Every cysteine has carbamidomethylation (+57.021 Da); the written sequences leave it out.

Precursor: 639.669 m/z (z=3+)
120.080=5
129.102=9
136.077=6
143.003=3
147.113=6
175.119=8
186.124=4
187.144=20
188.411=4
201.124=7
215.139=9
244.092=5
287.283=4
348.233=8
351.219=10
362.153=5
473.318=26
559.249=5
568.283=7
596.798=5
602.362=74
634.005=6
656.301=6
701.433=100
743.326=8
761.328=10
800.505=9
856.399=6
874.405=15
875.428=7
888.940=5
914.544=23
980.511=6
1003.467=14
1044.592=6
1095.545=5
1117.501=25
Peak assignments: y(1) +R at 175.119; y(4) +GLK at 473.318; y(5) +E at 602.362; y(6) +V at 701.433; y(6)²⁺ at 351.219; y(7) +V at 800.505; y(8) +N at 914.544; b(7) at 761.328; b(8) +I at 874.405; b(9) +E at 1003.467; b(10) +N at 1117.501; b(10)²⁺ at 559.249; b(6)-H2O at 656.301; b(7)-H2O at 743.326; b(8)-H2O at 856.399; precursor-NH3³⁺ at 634.005; internal SI at 201.124; internal EN at 244.092
Match: EGEKTESIENVVEGLKR
Match probability: 0.99
Modifications: none; Molecular formula: C80H137N23O31; Calculated monoisotopic mass: 1915.9851 Da; Bonds covered: 8 of 16; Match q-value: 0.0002; From protein: EH domain-containing protein 3 (LOC113499725, A0A7E5W7A8); Location: 8-24; Taxon: Trichoplusia ni

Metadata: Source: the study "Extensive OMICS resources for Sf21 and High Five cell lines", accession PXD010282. The study's record names Spodoptera frugiperda and Trichoplusia ni. The sample was digested using trypsin. Fragments with a clear isotope pattern were recalculated as singly charged ions.